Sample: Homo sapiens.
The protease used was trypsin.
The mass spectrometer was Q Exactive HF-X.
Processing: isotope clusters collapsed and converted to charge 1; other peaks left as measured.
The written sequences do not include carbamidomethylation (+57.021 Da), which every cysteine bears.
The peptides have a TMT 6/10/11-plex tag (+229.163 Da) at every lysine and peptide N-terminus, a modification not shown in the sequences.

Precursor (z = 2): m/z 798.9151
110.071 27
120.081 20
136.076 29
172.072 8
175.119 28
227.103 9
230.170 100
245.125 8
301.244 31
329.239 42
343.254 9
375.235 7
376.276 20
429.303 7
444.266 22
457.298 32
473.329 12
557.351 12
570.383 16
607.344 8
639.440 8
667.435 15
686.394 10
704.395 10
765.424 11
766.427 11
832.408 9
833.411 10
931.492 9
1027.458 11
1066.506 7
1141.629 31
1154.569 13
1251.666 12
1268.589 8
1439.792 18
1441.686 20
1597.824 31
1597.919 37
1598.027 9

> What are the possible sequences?
VDICDYAVGLSR (confident, 99%)

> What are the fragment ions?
[(230.170, "cleaved tag"), (329.239, "b1"), (301.244, "a1"), (136.076, "imm(Y)"), (175.119, "y1"), (444.266, "b2"), (557.351, "b3"), (765.424, "y7"), (832.408, "b5"), (245.125, "y2-17"), (1268.589, "y11"), (1066.506, "b7"), (375.235, "y3")]

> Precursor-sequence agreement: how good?
m/z calculated: 798.9163. Resulting error: -1.5 ppm.

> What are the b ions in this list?
b1, b2, b3, b5 and b7.